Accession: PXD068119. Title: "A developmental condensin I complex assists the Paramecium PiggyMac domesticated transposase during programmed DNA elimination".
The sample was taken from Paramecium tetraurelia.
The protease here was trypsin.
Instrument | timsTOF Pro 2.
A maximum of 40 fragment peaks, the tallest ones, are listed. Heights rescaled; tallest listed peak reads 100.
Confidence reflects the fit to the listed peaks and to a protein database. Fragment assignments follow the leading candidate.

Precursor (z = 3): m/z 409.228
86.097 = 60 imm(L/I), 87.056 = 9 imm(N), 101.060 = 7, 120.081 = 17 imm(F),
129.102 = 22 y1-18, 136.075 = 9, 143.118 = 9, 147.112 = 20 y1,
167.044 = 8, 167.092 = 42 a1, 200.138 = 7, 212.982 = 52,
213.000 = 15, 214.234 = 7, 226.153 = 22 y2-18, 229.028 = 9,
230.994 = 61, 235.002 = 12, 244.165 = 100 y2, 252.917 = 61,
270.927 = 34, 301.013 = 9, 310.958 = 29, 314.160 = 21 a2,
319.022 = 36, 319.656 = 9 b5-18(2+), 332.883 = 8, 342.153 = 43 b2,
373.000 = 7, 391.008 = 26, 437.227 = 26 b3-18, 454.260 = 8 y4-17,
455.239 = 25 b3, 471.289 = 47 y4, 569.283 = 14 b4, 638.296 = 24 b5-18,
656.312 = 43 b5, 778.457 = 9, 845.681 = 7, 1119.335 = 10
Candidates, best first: {"H(cam)FLNSVNLPK": "leaning, 65%", "(cam)-HFLNSVNLPK": "doubtful, 10%"}
The fragments leave the site open.
Neutral mass: 1224.662 Da